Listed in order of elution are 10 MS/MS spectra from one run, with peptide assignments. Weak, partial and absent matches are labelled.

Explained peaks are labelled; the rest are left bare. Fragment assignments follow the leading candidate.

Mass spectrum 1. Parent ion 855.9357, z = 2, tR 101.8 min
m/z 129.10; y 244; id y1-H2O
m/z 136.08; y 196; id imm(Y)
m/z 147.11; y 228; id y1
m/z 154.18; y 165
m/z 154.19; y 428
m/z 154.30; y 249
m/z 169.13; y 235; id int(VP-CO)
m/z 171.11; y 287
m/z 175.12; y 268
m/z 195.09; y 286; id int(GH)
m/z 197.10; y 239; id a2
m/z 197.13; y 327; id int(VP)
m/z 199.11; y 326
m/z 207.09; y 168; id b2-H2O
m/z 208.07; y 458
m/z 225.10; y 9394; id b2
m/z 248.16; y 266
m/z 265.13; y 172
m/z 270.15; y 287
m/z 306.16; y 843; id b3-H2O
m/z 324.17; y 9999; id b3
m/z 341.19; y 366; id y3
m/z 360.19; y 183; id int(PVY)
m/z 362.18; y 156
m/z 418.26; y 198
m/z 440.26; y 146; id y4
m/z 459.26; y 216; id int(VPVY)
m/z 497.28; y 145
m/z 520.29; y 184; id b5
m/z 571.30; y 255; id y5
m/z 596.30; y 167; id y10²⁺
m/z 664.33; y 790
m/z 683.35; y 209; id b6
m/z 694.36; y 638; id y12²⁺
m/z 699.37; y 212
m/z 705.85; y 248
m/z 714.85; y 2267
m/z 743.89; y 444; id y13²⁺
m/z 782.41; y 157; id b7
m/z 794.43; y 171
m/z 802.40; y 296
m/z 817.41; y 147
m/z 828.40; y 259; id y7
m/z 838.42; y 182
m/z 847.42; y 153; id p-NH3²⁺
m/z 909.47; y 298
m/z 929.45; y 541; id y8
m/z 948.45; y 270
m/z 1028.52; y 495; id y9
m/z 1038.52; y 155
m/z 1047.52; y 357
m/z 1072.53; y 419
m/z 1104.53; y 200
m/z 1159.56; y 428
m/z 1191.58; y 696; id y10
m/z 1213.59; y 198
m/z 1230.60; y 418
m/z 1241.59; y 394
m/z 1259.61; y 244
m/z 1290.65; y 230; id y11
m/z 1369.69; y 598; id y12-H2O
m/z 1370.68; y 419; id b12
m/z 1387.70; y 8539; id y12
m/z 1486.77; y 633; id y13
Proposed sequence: AH(+15.99)VPVYVTEQMVGHK
Posterior probability: 75%

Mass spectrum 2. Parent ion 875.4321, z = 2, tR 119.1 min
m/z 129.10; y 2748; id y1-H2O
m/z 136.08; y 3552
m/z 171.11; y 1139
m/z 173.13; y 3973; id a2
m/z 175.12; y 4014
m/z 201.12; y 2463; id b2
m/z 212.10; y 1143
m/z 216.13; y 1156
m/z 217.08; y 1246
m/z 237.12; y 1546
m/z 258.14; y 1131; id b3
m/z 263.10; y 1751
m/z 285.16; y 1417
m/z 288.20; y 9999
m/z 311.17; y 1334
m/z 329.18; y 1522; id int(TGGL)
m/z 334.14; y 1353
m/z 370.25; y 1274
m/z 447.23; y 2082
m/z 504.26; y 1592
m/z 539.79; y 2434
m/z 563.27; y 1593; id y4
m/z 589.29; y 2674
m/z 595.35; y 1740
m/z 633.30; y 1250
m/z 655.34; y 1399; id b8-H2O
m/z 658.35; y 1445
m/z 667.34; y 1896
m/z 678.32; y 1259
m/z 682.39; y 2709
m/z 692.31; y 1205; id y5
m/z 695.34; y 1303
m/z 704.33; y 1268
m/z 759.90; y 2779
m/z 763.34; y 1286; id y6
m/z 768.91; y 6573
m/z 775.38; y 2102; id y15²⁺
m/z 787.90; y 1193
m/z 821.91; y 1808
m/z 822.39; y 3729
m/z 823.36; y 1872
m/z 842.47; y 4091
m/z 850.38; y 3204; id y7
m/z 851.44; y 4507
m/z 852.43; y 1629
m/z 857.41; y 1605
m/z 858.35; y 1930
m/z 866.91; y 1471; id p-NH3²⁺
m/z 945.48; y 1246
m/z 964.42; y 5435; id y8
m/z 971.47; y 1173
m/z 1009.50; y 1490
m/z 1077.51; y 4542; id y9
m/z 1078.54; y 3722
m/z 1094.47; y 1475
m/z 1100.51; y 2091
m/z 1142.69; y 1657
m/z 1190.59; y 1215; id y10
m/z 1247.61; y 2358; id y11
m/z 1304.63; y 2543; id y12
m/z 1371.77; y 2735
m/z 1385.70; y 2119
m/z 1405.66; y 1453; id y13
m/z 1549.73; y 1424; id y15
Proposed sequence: SIGSTGGLLNSAETE(+57.02)EK
Posterior probability: 35%
Competing matches: SIGSTGGLLNSAETEE(+57.02)K 35%

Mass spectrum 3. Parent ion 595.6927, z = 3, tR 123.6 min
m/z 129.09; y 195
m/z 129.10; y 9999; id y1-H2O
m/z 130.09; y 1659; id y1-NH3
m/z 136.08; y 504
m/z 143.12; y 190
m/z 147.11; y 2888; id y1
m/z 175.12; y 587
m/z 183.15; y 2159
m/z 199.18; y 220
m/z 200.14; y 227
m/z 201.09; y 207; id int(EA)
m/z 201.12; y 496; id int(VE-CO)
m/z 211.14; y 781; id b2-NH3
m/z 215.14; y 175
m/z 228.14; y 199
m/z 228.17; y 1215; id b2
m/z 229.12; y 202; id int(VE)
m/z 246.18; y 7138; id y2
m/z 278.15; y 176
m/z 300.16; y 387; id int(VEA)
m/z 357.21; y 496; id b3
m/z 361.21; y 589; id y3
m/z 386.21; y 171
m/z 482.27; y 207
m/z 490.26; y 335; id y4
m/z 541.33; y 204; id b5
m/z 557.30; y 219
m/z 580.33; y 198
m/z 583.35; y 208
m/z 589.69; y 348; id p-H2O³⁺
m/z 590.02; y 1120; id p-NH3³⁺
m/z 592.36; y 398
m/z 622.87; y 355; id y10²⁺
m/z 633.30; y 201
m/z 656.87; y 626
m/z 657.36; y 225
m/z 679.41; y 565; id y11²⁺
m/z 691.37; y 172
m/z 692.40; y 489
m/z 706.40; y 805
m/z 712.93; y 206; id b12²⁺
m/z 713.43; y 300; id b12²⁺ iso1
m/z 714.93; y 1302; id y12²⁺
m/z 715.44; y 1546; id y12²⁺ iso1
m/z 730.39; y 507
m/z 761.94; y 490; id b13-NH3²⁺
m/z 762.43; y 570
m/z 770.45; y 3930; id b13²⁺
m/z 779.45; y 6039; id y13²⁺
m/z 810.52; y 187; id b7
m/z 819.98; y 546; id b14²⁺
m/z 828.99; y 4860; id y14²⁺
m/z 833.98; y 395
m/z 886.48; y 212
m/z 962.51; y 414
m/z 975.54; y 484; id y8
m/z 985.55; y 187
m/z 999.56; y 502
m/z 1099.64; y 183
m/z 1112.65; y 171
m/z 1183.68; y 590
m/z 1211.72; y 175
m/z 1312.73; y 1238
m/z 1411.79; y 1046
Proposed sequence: KVEAIIRPFKLEDVK
Posterior probability: 90%
Theoretical neutral mass: 1784.0560 Da
Precursor error: +0.1 ppm

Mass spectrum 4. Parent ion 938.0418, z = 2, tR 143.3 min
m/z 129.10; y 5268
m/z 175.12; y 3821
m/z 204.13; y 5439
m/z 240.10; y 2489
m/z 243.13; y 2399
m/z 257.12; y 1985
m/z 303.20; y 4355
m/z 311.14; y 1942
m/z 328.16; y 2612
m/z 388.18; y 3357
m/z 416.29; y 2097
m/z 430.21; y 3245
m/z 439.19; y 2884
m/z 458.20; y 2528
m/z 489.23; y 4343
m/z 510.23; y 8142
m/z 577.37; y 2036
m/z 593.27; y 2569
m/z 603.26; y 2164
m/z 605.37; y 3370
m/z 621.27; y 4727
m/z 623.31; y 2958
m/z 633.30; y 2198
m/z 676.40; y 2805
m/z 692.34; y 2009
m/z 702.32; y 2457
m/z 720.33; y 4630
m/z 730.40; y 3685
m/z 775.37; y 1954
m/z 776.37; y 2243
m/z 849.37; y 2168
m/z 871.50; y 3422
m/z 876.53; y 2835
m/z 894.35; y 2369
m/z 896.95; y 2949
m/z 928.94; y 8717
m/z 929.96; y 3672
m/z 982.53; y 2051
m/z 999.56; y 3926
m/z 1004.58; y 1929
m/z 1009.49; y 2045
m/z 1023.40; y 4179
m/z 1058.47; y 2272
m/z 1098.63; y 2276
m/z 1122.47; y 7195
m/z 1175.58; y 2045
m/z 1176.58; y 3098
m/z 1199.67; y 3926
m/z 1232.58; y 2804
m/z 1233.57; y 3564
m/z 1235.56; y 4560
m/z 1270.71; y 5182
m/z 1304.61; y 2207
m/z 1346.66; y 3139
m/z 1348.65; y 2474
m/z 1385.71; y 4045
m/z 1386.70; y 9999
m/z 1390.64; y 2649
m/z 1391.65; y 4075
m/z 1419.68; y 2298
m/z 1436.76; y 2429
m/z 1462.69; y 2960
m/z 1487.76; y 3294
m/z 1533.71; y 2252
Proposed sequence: none found

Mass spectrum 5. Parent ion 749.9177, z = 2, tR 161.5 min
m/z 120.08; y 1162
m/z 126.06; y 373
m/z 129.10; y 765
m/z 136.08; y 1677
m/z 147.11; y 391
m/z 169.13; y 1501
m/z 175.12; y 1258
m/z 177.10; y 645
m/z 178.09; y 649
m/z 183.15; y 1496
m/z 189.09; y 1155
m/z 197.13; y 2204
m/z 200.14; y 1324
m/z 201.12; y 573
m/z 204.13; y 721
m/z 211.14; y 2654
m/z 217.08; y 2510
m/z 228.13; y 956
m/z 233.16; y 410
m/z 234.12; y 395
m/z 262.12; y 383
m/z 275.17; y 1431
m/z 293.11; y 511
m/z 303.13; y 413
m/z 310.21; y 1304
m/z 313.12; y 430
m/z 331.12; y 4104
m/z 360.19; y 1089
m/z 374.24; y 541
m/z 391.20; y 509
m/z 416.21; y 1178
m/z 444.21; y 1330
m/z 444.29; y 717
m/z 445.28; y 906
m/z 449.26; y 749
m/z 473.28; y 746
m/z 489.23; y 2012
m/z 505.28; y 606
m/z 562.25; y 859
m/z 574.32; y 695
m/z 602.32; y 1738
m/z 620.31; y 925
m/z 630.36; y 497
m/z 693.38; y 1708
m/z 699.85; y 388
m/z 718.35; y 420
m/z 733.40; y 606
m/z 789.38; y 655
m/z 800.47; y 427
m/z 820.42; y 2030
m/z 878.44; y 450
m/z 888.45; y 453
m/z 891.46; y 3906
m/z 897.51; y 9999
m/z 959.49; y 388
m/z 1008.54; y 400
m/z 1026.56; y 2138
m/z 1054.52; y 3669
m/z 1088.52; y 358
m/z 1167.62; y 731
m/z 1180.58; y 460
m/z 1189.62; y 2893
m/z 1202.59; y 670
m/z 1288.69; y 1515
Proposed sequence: no reliable match

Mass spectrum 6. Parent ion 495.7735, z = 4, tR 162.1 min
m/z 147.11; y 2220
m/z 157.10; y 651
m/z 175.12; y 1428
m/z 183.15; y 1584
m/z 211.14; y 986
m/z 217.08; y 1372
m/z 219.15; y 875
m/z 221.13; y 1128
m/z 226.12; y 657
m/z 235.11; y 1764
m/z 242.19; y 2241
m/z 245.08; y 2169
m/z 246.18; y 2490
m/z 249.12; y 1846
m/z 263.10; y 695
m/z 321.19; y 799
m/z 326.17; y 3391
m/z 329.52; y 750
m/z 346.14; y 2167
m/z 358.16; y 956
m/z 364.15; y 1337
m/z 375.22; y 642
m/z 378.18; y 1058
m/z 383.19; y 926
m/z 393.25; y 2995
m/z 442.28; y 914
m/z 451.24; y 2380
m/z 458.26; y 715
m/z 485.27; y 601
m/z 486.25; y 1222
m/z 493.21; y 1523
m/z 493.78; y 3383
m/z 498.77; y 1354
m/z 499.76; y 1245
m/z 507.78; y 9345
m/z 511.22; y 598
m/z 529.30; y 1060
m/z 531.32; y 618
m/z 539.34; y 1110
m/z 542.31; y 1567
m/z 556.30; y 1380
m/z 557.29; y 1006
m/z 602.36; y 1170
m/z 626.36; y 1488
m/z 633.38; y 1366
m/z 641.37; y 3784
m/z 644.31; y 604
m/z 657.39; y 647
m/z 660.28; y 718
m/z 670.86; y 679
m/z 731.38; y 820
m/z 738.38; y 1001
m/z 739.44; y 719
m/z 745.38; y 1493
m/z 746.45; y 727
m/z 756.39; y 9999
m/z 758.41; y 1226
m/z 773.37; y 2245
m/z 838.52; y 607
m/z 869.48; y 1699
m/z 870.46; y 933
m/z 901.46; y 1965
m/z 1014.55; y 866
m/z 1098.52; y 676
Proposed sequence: unidentified

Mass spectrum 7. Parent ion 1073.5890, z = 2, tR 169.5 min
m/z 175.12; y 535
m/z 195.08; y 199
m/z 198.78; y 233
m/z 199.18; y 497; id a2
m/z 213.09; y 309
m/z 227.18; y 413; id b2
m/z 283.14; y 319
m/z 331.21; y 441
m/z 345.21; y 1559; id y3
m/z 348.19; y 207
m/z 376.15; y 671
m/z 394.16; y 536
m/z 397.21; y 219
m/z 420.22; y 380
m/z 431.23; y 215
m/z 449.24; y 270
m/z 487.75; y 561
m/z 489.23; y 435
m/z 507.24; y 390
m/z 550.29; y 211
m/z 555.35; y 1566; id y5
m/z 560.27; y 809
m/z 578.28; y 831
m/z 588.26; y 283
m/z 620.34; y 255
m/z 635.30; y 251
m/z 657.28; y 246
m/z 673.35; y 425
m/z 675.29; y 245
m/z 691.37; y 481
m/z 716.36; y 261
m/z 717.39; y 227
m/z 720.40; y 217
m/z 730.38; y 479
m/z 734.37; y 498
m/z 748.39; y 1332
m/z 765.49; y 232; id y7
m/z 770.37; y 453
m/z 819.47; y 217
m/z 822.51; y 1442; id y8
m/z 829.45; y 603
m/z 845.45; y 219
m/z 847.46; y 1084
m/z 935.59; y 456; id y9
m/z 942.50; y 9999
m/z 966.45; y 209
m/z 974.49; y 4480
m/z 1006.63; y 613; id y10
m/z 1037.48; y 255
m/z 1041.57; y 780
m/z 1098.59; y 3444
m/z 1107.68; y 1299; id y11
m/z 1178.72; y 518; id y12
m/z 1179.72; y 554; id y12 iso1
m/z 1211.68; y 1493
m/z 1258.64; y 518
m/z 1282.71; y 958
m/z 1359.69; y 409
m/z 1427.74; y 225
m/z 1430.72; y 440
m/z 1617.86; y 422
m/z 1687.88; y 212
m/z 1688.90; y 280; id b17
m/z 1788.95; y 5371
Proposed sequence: IIETADH(+15.99)TAATAIGPIPLPTK
Posterior probability: 70%

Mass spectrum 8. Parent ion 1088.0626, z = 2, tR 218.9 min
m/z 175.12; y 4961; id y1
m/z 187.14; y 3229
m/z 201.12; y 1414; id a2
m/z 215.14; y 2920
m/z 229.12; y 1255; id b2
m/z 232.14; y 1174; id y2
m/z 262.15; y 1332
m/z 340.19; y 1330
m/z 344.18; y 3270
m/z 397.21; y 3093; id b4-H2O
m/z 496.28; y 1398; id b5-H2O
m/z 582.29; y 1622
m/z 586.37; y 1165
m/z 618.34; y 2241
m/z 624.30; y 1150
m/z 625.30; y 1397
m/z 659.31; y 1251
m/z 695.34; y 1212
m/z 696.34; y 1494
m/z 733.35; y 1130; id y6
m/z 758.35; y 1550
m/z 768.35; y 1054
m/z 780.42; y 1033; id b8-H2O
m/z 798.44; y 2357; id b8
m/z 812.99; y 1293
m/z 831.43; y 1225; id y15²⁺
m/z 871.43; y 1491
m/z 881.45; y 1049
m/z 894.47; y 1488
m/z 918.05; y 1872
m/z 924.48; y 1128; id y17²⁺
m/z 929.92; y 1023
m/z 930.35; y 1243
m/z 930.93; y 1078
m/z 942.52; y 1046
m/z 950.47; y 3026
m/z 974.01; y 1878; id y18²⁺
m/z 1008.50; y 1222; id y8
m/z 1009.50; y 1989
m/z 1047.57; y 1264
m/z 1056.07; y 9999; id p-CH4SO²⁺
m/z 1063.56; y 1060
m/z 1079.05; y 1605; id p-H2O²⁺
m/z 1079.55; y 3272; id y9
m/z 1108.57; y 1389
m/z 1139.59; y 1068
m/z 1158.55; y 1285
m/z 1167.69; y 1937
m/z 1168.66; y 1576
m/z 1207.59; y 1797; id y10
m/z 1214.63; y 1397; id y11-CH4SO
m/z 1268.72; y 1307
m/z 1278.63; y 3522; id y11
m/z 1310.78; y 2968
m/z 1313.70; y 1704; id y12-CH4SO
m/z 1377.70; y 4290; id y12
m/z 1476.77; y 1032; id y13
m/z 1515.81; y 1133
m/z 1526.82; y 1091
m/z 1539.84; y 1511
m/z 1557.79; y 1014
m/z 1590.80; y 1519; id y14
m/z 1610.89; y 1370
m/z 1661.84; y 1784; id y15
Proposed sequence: LDVSVANVVAQAM(+15.99)KE(+14.02)WATGR
Posterior probability: 80%

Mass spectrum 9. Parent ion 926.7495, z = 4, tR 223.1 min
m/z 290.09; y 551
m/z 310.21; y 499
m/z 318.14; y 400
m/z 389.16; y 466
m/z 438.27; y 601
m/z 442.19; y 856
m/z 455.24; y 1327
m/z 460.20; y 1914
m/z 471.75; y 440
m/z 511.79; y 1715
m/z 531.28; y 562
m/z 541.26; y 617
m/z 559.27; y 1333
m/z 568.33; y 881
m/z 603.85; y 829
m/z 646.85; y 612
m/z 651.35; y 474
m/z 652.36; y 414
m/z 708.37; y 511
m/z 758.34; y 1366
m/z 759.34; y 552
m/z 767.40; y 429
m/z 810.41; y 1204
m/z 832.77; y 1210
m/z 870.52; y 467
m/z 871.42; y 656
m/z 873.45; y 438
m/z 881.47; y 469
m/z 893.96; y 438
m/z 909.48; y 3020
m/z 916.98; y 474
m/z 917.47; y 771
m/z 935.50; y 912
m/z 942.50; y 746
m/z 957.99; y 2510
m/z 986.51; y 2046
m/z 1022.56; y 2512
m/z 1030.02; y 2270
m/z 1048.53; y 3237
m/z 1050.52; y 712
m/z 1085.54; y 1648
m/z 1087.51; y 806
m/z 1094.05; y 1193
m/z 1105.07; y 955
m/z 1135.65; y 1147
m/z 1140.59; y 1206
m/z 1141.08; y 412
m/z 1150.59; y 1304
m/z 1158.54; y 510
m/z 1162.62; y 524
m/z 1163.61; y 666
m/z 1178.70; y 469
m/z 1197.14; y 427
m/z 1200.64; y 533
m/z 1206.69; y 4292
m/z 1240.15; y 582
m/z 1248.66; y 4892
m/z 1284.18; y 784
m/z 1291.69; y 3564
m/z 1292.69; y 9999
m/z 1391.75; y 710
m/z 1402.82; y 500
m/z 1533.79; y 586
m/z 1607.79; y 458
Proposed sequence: no reliable match

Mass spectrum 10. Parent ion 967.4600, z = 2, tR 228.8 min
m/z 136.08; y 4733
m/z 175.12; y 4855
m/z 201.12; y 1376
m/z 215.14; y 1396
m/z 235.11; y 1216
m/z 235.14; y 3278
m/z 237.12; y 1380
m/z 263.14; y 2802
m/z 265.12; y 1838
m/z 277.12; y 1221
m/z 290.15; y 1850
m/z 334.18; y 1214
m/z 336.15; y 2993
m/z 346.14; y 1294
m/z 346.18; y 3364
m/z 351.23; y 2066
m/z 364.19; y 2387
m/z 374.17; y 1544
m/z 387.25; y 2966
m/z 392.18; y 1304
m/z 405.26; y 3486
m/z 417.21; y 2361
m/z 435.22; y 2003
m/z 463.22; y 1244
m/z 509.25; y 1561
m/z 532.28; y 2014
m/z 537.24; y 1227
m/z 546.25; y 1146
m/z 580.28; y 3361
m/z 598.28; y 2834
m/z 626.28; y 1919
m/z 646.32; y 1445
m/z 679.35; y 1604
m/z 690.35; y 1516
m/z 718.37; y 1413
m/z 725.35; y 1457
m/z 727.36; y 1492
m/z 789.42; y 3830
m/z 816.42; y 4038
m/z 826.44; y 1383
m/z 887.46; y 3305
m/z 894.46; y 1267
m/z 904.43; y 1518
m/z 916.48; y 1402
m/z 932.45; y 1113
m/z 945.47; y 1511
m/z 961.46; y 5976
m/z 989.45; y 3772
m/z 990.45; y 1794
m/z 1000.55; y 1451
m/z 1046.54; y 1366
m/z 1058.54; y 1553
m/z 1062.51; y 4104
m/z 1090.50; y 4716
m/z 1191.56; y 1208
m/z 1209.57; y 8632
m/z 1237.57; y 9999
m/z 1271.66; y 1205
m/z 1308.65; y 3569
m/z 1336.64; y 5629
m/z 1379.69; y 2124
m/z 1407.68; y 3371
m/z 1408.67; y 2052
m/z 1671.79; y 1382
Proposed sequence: unknown

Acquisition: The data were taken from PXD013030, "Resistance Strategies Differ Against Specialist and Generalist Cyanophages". Peptides were produced with trypsin as the protease. How were the spectra acquired? On Q Exactive, using HCD.